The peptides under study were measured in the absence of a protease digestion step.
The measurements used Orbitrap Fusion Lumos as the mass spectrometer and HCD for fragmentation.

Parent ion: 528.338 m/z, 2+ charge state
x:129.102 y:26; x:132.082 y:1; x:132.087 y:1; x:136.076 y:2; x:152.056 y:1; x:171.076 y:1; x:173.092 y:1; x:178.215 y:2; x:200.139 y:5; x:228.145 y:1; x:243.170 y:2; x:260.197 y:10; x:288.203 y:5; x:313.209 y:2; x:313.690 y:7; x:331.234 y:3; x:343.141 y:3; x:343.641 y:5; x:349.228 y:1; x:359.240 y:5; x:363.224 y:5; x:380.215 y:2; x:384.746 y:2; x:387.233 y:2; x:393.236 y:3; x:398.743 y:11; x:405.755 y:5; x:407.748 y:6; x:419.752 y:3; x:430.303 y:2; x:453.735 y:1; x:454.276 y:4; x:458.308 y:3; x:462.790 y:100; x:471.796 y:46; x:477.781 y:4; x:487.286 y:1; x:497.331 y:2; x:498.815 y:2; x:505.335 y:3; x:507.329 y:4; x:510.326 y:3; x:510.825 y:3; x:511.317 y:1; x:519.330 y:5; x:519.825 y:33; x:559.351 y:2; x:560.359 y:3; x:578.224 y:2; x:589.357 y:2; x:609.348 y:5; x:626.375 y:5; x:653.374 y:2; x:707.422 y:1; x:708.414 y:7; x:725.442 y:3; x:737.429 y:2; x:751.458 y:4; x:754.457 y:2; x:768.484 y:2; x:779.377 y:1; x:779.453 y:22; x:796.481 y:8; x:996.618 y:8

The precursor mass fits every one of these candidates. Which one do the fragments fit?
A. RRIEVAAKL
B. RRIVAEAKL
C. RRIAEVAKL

Answer C: RRIAEVAKL. Number of matched b and y ions: 8 for A, 8 for B and 13 for C.

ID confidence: confident
What each peak is: 200.139 = int(AK), 243.170 = y2-NH3, 260.197 = y2, 313.209 = b2, 313.690 = b5^2+, 331.234 = y3, 363.224 = b6^2+, 398.743 = b7^2+, 430.303 = y4, 454.276 = b8-NH3^2+, 462.790 = b8^2+, 497.331 = b4, 519.330 = precursor-H2O^2+, 519.825 = precursor-NH3^2+, 559.351 = y5, 609.348 = b5-NH3, 626.375 = b5, 708.414 = b6-NH3, 725.442 = b6, 768.484 = a7, 779.453 = b7-NH3, 796.481 = b7